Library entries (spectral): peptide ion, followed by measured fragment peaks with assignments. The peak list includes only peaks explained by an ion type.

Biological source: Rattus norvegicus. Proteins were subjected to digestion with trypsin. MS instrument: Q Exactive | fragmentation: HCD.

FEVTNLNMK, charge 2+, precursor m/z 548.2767
147.113: 47 y(1)
249.123: 100 a(2)
277.118: 68 b(2)
278.153: 10 y(2)
392.194: 22 y(3)
505.281: 9 y(4)
619.321: 10 y(5)
720.371: 40 y(6)
802.420: 9 y(7)-NH3
819.441: 53 y(7)
948.471: 11 y(8)
Reliability: near certain, 99%

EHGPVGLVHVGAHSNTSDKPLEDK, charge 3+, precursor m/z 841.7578
147.113: 7 y(1)
239.114: 11 a(2)
244.128: 5 y(2)-H2O
249.098: 58 b(2)-H2O
262.140: 16 y(2)
267.108: 100 b(2)
306.118: 11 b(3)-H2O
324.129: 32 b(3)
373.172: 8 y(3)-H2O
391.182: 5 y(3)
502.240: 10 b(5)-H2O
520.258: 6 b(5)
601.316: 42 y(5)
672.338: 6 b(7)-H2O
729.411: 19 y(6)
789.421: 8 b(8)
799.395: 11 y(15)++
835.746: 19 precursor-H2O+++
844.431: 6 y(7)
908.468: 6 b(9)-H2O
1002.506: 10 y(19)++
1032.501: 8 y(9)
1100.565: 12 y(21)++
1129.079: 22 y(22)++
1129.578: 35 y(22)++ isotope
1146.547: 9 y(10)
1233.589: 18 y(11)
1498.706: 15 y(14)
Reliability: near certain, 99%

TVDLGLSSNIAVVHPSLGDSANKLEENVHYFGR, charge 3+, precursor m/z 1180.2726
173.128: 81 a(2)
175.119: 14 y(1)
183.110: 9 b(2)-H2O
201.124: 56 b(2)
286.139: 14 DLG internal
316.150: 100 b(3)
371.231: 9 KLE internal
379.209: 18 y(3)
468.243: 31 b(5)-H2O
486.254: 40 b(5)
542.270: 15 y(4)
581.327: 28 b(6)-H2O
679.331: 33 y(5)
887.440: 13 b(9)
1000.519: 12 b(10)
1021.479: 20 y(8)
1053.552: 15 b(11)-H2O
1067.021: 20 y(19)++
1067.519: 32 y(19)++ isotope
1135.557: 22 y(20)++
1150.525: 20 y(9)
1185.086: 18 y(21)++
1234.620: 14 y(22)++
1263.602: 30 y(10)
1270.128: 12 y(23)++
1270.633: 33 y(23)++ isotope
1406.779: 17 b(14)
1470.714: 34 y(27)++
1555.790: 23 y(29)++
1663.802: 17 y(14)
1664.809: 21 y(14) isotope
2133.009: 39 y(19)
Reliability: near certain, 99%

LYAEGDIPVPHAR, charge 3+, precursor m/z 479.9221
158.092: 2 y(1)-NH3
159.077: 1 EG-CO internal
169.061: 1 EG-H2O internal
169.134: 16 PV-CO internal
173.056: 1 GD internal
173.092: 13 AE-CO internal
175.119: 12 y(1)
183.150: 2 IP-CO internal
187.071: 1 EG internal
192.111: 1 y(3)++
197.129: 7 PV internal
201.087: 19 AE internal
209.104: 1 HA internal
211.144: 1 IP internal
235.121: 7 PH internal
240.638: 6 y(4)++
246.155: 4 y(2)
249.160: 52 a(2)
258.108: 4 AEG internal
277.155: 16 b(2)
284.088: 8 EGD-H2O internal
286.142: 3 GDI internal
302.098: 13 EGD internal
306.158: 3 PHA internal
338.698: 4 y(6)++
348.192: 4 b(3)
364.151: 1 YAE internal
366.188: 2 y(3)-NH3
373.135: 22 AEGD internal
383.215: 5 y(3)
415.181: 2 EGDI internal
463.241: 9 y(4)-NH3
579.335: 7 y(5)
621.288: 1 a(6)
631.271: 2 b(6)-H2O
649.278: 6 b(6)
659.368: 2 y(6)-NH3
676.389: 100 y(6)
762.367: 4 b(7)
789.471: 9 y(7)
904.506: 2 y(8)
961.520: 9 y(9)
1090.560: 2 y(10)
1091.570: 2 y(10) isotope
Reliability: near certain, 99%

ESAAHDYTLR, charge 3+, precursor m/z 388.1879
158.093: 16 y(1)-NH3
175.119: 100 y(1)
186.123: 11 y(3)-H2O++
199.072: 12 b(2)-H2O
271.174: 9 y(2)-NH3
288.203: 65 y(2)
402.702: 39 y(6)++
438.222: 12 y(7)++
517.251: 9 y(9)++
552.314: 33 y(4)
667.340: 64 y(5)
804.399: 14 y(6)
Reliability: near certain, 99%